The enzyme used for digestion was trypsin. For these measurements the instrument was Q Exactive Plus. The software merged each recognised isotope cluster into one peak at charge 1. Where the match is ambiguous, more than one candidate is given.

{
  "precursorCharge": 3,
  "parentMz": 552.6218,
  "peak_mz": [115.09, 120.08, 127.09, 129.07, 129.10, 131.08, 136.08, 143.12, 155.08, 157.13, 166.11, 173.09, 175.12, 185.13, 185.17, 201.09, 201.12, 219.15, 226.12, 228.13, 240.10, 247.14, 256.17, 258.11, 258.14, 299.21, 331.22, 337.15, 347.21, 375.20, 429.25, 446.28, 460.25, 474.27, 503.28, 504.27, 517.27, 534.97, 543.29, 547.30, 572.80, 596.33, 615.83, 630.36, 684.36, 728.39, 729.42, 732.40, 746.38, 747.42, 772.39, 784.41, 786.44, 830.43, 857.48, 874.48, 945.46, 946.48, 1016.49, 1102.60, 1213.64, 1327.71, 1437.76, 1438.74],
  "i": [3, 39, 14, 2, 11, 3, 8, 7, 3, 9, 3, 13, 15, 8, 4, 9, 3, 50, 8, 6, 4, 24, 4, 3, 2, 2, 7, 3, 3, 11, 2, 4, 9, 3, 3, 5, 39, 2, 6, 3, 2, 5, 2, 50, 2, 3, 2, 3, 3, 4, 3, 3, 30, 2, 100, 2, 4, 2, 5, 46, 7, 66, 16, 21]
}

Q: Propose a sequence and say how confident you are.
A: AEQPQPLFLADDRR
Match confidence: 0.99

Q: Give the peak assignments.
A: {"120.08": "immonium F", "166.11": "y2^2", "173.09": "a2", "175.12": "y1", "201.09": "b2", "331.22": "y2", "503.28": "y8^2", "543.29": "y9-NH3^2", "615.83": "y10^2", "728.39": "y12^2", "746.38": "b7-H2O", "1102.60": "y9", "1213.64": "y10-NH3", "1327.71": "y11", "1437.76": "y12-H2O", "1438.74": "y12-NH3"}

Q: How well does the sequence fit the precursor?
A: The m/z should be 552.6215 in theory, so the error is +0.5 ppm.

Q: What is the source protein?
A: dTDP-4-dehydrorhamnose reductase (PA4069, Q9HWV9), residues 168 to 181.

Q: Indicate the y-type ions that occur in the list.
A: y1, y2, y8, y9, y10, y11 and y12.

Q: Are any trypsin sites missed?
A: Number missed: 1, directly after R13.